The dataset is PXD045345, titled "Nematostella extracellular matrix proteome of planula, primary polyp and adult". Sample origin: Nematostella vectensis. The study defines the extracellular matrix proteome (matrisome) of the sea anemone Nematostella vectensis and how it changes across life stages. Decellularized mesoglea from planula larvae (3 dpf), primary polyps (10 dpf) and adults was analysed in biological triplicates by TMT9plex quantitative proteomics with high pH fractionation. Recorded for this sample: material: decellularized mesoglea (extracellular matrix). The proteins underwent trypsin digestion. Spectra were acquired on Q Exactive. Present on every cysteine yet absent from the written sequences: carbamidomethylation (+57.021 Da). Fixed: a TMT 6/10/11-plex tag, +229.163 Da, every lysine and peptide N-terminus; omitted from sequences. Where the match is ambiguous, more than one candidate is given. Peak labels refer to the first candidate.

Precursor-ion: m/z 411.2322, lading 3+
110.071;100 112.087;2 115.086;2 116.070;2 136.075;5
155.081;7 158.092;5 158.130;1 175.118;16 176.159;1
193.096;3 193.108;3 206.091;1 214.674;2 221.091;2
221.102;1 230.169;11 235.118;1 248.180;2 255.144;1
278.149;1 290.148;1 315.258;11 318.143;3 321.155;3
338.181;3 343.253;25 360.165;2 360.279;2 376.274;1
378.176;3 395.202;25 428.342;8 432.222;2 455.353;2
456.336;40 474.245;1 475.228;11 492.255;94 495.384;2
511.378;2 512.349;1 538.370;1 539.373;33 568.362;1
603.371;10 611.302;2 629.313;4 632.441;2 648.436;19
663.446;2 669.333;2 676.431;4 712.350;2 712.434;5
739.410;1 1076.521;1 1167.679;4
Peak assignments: 175.118 (y1), 338.181 (y2), 395.202 (y3), 492.255 (y4), 629.313 (y5), 343.253 (b1), 456.336 (b2), 603.371 (b3), 158.092 (y1-17), 321.155 (y2-17), 378.176 (y3-17), 474.245 (y4-18), 475.228 (y4-17), 712.350 (y6-64), 539.373 (b3-64), 676.431 (b4-64), 315.258 (a1), 428.342 (a2), 155.081 (internal PG), 193.096 (internal GY-28), 221.091 (internal GY), 235.118 (internal HP), 318.143 (internal PGY), 110.071 (imm H), 112.087 (imm R-17), 136.075 (imm Y), 230.169 (tag ion)
Call: IIM(+15.99)HPGYR
How sure: firm, 99%
Calculated monoisotopic mass: 1230.6746 Da
Precursor error: +0.1 ppm
Share of listed intensity explained: 86%
Bond coverage: 7 of 7
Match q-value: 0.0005
Source protein: Uncharacterized protein (NEMVEDRAFT_v1g170524, A7SGX2)
Measured neutral mass: 1230.675 Da
Residues the ladder does not order: none